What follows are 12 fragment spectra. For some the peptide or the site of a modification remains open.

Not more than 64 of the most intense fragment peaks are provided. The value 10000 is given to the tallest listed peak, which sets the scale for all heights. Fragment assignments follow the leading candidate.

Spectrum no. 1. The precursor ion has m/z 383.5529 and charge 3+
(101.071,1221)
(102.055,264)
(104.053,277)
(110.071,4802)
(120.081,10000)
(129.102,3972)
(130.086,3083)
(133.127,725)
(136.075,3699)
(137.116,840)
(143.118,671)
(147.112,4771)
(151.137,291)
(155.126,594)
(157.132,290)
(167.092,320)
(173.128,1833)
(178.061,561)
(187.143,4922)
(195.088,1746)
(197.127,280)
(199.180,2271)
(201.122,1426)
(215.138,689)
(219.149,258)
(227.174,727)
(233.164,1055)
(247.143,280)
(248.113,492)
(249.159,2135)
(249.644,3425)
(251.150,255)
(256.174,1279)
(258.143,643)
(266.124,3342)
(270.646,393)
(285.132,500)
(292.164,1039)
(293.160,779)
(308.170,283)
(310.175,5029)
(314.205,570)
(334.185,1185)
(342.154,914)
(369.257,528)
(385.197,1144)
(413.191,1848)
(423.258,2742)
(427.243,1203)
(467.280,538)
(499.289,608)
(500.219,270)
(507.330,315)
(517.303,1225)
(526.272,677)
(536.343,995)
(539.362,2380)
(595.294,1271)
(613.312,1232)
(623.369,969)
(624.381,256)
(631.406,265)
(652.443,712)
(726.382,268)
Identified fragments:
110.071  immonium H
120.081  immonium F
129.102  y1-H2O
130.086  y1-NH3
147.112  y1
Putative peptide: KFFIDLTHK
Assignment confidence: very weak
Lower-ranked matches: TAAPSPSLLYK with an M+1 precursor (very weak)

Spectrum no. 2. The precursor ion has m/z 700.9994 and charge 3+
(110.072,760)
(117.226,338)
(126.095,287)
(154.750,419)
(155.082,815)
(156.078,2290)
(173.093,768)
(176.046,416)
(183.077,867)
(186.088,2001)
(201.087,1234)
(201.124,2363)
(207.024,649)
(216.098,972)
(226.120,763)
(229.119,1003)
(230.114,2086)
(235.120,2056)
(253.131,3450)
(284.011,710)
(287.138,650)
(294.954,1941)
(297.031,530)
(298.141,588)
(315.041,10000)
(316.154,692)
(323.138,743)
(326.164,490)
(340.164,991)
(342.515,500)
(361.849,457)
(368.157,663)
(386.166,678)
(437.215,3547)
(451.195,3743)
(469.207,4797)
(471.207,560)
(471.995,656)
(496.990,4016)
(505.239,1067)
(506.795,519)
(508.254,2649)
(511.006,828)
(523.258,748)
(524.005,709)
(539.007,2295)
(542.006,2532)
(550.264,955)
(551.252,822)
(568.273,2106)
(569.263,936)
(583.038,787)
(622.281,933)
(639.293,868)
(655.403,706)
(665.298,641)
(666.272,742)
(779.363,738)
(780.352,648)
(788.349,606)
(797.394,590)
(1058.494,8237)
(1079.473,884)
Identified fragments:
110.072  immonium H
156.078  y1
173.093  a2
183.077  b2-H2O
201.087  b2
235.120  y2-H2O
253.131  y2
287.138  internal ANT
298.141  internal TVD-H2O
316.154  internal TVD
340.164  y3
368.157  b4-H2O
386.166  b4
437.215  y4
469.207  b5-H2O
508.254  y5
568.273  b6-H2O
569.263  b6-NH3
622.281  internal PGQHMA
639.293  y6
1058.494  y10
Putative peptide: EAANTVDITQPGQHMAPSPH
Assignment confidence: strong
Mass error: +3.3 ppm
Intensity explained: 43%

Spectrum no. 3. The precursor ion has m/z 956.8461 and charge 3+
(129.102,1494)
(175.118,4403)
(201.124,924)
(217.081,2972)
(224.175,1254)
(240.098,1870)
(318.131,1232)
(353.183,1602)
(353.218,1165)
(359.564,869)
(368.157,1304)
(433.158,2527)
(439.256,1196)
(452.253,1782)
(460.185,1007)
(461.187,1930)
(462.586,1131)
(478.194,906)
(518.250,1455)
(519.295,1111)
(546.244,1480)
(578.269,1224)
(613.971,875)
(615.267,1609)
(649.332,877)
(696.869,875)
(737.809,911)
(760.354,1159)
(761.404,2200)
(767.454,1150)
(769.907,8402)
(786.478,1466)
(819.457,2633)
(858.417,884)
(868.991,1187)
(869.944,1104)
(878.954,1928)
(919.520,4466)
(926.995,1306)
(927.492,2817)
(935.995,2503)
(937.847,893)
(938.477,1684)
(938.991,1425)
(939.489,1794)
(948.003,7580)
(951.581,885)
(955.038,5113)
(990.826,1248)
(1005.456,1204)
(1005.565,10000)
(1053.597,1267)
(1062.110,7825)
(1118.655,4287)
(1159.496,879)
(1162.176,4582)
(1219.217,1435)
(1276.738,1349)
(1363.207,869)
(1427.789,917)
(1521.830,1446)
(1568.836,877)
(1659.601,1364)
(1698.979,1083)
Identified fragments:
175.118  y1
217.081  b2
318.131  b3
433.158  b4
518.250  a5
546.244  b5
615.267  b6-H2O
761.404  y13-NH3++
769.907  y13++
786.478  y6
819.457  y14++
868.991  y15++
919.520  y16++
955.038  y17++
1005.565  y18++
1053.597  y19-NH3++
1062.110  y19++
1118.655  y20++
1162.176  y21++
1427.789  b14
1521.830  y13-NH3
Putative peptide: SETDLSLLTATVVPPSGREEPC[+57.0215]LLKR
Assignment confidence: strong
Mass error: +3.6 ppm
Intensity explained: 54%

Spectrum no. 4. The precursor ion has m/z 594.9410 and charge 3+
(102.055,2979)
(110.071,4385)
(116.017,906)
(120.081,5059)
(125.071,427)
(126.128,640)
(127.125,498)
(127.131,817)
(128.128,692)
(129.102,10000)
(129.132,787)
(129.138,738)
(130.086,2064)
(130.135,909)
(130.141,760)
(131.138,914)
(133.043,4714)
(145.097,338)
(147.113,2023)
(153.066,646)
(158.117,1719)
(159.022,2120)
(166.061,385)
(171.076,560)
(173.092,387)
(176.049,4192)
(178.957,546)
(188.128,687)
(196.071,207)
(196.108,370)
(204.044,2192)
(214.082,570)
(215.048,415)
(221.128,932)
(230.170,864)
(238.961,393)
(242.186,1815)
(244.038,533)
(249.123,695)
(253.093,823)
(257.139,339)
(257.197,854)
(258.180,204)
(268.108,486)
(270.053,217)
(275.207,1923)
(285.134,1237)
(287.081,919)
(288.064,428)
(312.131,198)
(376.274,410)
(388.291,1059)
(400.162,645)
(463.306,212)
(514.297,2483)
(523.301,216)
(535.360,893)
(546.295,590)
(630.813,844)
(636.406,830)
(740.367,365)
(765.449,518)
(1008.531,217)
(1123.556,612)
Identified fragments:
102.055  immonium E
110.071  immonium H
120.081  immonium F
129.102  y1-H2O
130.086  y1-NH3
133.043  immonium C(cam)
147.113  y1
176.049  a1
204.044  b1
257.197  y2-H2O
258.180  y2-NH3
275.207  y2
287.081  b2-H2O
388.291  y3
400.162  internal FHD
535.360  y4
630.813  y10++
636.406  y5
765.449  y6
1008.531  y8
1123.556  y9
Putative peptide: [+43.0058]-C[+57.0215]TAFHDNEETFLKK
Assignment confidence: very strong
Mass error: -1.7 ppm
Intensity explained: 61%

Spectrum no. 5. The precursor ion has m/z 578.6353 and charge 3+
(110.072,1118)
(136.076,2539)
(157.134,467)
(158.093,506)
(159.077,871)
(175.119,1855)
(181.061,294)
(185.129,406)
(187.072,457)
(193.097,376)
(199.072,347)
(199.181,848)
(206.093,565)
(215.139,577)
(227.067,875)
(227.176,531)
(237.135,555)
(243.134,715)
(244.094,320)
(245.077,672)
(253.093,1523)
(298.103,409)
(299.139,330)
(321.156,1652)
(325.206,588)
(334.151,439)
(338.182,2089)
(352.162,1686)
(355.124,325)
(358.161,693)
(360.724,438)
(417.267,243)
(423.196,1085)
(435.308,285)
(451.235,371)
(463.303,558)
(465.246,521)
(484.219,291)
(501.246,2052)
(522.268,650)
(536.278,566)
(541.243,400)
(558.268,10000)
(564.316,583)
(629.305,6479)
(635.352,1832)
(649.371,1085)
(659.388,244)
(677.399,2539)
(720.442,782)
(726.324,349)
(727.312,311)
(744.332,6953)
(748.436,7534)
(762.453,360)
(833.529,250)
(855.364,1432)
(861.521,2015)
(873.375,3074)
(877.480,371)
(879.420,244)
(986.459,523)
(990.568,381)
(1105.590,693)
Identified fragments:
110.072  immonium H
136.076  immonium Y
157.134  internal AL-CO
158.093  y1-NH3
159.077  internal DA-CO
175.119  y1
185.129  internal AL
187.072  internal DA
199.181  a2
215.139  internal LE-CO
227.067  internal ED-H2O
227.176  b2
237.135  internal VH
243.134  internal LE
244.094  internal DAG
245.077  internal ED
253.093  internal HD
321.156  y2-NH3
338.182  y2
352.162  internal VHD
358.161  internal LED
423.196  internal HDVA
435.308  a4
463.303  b4
465.246  internal LVHD
484.219  y3-NH3
501.246  y3
541.243  y4-NH3
558.268  y4
629.305  y5
659.388  b6-H2O
677.399  b6
720.442  a7
726.324  y6-H2O
727.312  y6-NH3
744.332  y6
748.436  b7
833.529  a8
855.364  y7-H2O
861.521  b8
873.375  y7
986.459  y8
990.568  b9
1105.590  b10
Putative peptide: LLVHDVALEDAGYYR
Assignment confidence: very strong
Mass error: +3.2 ppm
Intensity explained: 87%

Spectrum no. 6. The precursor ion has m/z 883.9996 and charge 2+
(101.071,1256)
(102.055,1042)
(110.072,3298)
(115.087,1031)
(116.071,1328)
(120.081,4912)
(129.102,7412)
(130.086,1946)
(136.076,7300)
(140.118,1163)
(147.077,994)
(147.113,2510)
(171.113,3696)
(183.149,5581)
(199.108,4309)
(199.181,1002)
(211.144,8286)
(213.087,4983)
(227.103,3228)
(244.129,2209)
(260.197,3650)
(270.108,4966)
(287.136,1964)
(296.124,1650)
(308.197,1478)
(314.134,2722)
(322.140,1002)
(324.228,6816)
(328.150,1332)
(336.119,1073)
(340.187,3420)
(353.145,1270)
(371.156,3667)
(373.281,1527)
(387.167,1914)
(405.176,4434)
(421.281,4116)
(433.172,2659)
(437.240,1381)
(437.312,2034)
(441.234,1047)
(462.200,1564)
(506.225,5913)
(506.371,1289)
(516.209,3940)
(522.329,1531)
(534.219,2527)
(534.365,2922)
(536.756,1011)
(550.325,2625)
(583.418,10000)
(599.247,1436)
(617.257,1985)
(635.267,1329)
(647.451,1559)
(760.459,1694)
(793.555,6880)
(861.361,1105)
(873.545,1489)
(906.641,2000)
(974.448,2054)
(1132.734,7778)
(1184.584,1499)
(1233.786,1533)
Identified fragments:
102.055  immonium E
129.102  y1-H2O
130.086  y1-NH3
136.076  immonium Y
147.113  y1
171.113  a2
183.149  internal LP-CO
199.108  b2
211.144  internal LP
213.087  internal PD
227.103  internal PE
260.197  y2
270.108  internal PDG
296.124  b3-H2O
308.197  internal PLP
314.134  b3
322.140  internal GYT
324.228  internal LPL
328.150  internal TPE
336.119  internal DGY
340.187  internal PEL
353.145  b4-H2O
371.156  b4
373.281  y3
421.281  internal LPLP
433.172  internal PDGY
437.240  internal PELP
437.312  internal LPLI
441.234  internal TPEL
506.225  a5
516.209  b5-H2O
534.219  b5
534.365  internal PLPLI
550.325  internal PELPL
583.418  y5
617.257  b6-H2O
635.267  b6
647.451  internal PLPLII
793.555  y7
861.361  b8
906.641  y8
974.448  b9
1132.734  y10
1184.584  b11
1233.786  y11
Putative peptide: TPDGYTPELPLPLIIK
Assignment confidence: very strong
Mass error: -1.1 ppm
Intensity explained: 81%

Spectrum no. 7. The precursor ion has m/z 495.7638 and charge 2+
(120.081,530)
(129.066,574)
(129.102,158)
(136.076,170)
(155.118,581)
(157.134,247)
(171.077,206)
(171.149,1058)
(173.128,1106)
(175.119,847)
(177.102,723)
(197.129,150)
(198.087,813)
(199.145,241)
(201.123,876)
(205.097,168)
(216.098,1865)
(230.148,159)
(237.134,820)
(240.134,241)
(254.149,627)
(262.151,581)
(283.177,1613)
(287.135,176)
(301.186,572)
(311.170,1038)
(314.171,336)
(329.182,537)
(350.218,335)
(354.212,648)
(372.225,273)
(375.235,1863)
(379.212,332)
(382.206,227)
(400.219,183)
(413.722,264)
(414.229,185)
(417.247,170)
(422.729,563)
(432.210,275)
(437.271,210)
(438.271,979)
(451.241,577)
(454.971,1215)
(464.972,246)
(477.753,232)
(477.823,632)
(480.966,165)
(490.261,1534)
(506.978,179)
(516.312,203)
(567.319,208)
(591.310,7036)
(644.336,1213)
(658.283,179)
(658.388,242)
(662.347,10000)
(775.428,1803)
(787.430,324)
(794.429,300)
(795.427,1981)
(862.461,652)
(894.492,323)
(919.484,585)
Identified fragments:
129.066  b2
173.128  internal SL-CO
175.119  y1
198.087  b3-H2O
201.123  internal SL
216.098  b3
262.151  y2
301.186  a4
311.170  b4-H2O
329.182  b4
372.225  a5
375.235  y3
379.212  y7-H2O++
382.206  b5-H2O
400.219  b5
422.729  y8-H2O++
451.241  y9-H2O++
490.261  y4
591.310  y5
644.336  y6-H2O
662.347  y6
775.428  y7
862.461  y8
919.484  y9
Putative peptide: AGSLATDLSR
Assignment confidence: very strong
Mass error: -1.1 ppm
Intensity explained: 67%

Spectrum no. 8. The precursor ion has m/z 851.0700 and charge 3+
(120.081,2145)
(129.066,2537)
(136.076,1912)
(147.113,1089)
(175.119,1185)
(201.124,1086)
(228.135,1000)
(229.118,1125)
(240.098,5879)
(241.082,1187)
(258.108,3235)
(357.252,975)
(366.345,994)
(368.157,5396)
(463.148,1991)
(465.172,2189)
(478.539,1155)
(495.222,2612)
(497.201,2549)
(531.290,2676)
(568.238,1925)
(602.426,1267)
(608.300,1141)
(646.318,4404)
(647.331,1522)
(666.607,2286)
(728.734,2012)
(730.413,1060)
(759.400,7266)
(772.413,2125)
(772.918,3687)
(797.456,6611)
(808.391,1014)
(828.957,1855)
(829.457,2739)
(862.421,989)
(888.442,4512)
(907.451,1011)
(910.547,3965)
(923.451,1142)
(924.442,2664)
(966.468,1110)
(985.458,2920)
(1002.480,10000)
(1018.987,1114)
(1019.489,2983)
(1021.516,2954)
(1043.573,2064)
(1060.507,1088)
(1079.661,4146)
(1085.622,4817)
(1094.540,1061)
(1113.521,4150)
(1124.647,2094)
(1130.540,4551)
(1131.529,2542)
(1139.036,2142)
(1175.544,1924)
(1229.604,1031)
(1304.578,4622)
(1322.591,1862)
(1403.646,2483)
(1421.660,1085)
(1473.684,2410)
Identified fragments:
201.124  internal ID-CO
228.135  internal VQ
229.118  internal ID
240.098  b2-H2O
241.082  b2-NH3
258.108  b2
368.157  b3-H2O
495.222  internal EHID
497.201  b4-H2O
531.290  y4
568.238  b5-H2O
646.318  y5
759.400  y6
862.421  y14++
888.442  y7
985.458  y8-NH3
1002.480  y8
1018.987  y17++
1060.507  b9-H2O
1113.521  y9-NH3
1130.540  y9
1139.036  y19-NH3++
1175.544  b10-H2O
1229.604  y10
1304.578  b11-H2O
1322.591  b11
1403.646  b12-H2O
1421.660  b12
1473.684  y12
Putative peptide: EQQEAIEHIDEVQNEIDRLNE
Assignment confidence: very strong
Mass error: +1.9 ppm
Intensity explained: 53%

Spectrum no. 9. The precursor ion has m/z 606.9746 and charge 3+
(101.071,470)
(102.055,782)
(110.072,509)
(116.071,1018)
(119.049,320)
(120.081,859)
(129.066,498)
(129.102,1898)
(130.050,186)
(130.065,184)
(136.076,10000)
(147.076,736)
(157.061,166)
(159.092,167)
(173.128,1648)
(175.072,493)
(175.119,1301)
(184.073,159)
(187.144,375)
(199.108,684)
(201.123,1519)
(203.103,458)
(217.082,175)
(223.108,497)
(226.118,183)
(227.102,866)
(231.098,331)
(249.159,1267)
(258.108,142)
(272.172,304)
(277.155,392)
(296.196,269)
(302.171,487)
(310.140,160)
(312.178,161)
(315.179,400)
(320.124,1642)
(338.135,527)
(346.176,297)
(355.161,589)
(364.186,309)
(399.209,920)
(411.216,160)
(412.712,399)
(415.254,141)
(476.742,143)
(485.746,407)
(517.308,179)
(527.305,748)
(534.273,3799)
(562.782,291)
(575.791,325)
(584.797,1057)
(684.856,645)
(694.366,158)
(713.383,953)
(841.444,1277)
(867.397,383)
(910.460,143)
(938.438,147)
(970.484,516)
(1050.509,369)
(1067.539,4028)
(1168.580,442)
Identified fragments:
101.071  immonium Q
102.055  immonium E
110.072  immonium H
136.076  immonium Y
147.076  a2
157.061  b2-H2O
159.092  immonium W
173.128  internal LS-CO
175.072  b2
175.119  y1
199.108  internal TP
201.123  internal LS
227.102  internal PE
249.159  internal YL-CO
258.108  internal EQ
277.155  internal YL
302.171  internal SLT
310.140  a3
312.178  y2
315.179  internal WK
320.124  b3-H2O
338.135  b3
346.176  internal SYL-H2O
355.161  internal PEQ
364.186  internal SYL
399.209  y3
412.712  y6-NH3++
415.254  internal LSLT
476.742  y7-H2O++
485.746  y7++
527.305  y4
534.273  y8++
575.791  y9-H2O++
584.797  y9++
684.856  y11++
713.383  y5
841.444  y6
970.484  y7
1050.509  y8-NH3
1067.539  y8
1168.580  y9
Putative peptide: SSYLSLTPEQWKSHR
Assignment confidence: very strong
Mass error: -2.2 ppm
Intensity explained: 82%

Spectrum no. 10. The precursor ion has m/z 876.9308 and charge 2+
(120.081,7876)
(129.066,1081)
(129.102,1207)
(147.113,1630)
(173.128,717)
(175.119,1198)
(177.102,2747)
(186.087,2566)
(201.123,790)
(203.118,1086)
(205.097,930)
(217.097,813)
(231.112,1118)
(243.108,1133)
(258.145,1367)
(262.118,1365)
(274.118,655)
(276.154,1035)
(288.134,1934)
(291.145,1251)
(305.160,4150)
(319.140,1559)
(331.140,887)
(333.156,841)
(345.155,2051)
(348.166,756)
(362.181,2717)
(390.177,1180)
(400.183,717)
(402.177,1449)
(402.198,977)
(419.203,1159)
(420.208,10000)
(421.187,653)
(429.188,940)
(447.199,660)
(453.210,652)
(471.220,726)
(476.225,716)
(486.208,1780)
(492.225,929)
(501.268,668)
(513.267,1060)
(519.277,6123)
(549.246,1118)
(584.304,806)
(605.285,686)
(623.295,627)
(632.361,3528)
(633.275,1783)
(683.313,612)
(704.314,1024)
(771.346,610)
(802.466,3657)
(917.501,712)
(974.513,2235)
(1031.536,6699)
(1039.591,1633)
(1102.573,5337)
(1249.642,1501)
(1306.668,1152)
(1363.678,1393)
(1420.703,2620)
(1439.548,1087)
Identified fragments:
120.081  immonium F
129.066  b2
129.102  y1-H2O
147.113  y1
177.102  internal GF-CO
186.087  b3
205.097  internal GF
258.145  y2-H2O
262.118  internal GFG
276.154  y2
305.160  a4
319.140  internal GFGG
333.156  b4
362.181  a5
390.177  b5
402.198  y4-H2O
419.203  a6
420.208  y4
429.188  b6-H2O
447.199  b6
486.208  b7-H2O
501.268  y5-H2O
519.277  y5
632.361  y6
633.275  b8-H2O
704.314  b9-H2O
802.466  y8
917.501  y9
974.513  y10
1031.536  y11
1102.573  y12
1249.642  y13
1306.668  y14
1363.678  y15
1420.703  y16
Putative peptide: GAGFGGGFAGGDGLLVGSEK
Assignment confidence: very strong
Mass error: -0.5 ppm
Intensity explained: 75%

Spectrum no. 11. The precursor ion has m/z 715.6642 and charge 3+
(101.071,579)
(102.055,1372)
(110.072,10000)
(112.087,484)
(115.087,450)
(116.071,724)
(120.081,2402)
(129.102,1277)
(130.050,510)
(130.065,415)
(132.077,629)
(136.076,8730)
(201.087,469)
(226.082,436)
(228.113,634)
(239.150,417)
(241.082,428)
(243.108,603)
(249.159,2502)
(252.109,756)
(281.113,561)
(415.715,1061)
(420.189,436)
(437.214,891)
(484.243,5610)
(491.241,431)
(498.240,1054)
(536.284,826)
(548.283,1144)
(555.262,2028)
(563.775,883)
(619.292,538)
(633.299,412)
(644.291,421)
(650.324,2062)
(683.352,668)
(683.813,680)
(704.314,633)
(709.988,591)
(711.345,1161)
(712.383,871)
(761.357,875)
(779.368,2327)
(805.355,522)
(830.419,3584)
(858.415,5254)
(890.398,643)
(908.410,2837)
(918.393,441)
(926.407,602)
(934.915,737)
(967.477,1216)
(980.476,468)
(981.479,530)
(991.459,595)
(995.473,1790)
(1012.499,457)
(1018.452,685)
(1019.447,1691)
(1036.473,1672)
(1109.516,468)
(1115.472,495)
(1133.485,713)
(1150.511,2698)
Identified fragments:
101.071  immonium Q
102.055  immonium E
110.072  immonium H
112.087  immonium R-NH3
120.081  immonium F
136.076  immonium Y
243.108  internal NQ
249.159  a2
252.109  internal HN
281.113  y2
420.189  y3-NH3
437.214  y3
498.240  b7++
536.284  y4
548.283  b4
555.262  b8++
619.292  b9++
633.299  y5-NH3
644.291  y10++
650.324  y5
683.352  a5
683.813  b10++
709.988  p-NH3+++
711.345  b5
761.357  y6-H2O
779.368  y6
805.355  b12++
830.419  a6
858.415  b6
890.398  y7-H2O
908.410  y7
926.407  y14-NH3++
934.915  y14++
967.477  a7
991.459  y15++
995.473  b7
1018.452  y8-H2O
1019.447  y8-NH3
1036.473  y8
1109.516  b8
1133.485  y9-NH3
1150.511  y9
Putative peptide: YLDRYFHNQEENVRFD
Assignment confidence: very strong
Mass error: -0.2 ppm
Intensity explained: 79%

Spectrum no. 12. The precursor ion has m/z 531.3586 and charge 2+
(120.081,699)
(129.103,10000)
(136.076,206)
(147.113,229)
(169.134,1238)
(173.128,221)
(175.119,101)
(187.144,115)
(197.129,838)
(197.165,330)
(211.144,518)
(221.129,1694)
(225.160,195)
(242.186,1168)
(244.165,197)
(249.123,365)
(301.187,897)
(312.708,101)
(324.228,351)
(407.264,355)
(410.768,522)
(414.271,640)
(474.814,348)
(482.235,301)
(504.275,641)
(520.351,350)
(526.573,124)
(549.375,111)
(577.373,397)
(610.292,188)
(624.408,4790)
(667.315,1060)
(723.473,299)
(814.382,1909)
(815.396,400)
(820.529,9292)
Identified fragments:
129.103  y1-H2O
147.113  y1
169.134  internal PV-CO
197.129  internal PV
211.144  internal PL
225.160  b2-NH3
242.186  b2
244.165  y2
301.187  y3
312.708  y6++
324.228  internal PLI
407.264  internal PVPL
410.768  y8++
414.271  y4
474.814  y9++
520.351  internal PVPLI
577.373  internal PVPLIG
624.408  y6
723.473  y7
820.529  y8
Putative peptide: LKPVPLIGPK
Assignment confidence: very strong
Mass error: +1.7 ppm
Intensity explained: 79%

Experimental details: Derived from Homo sapiens. Fragmentation used: HCD.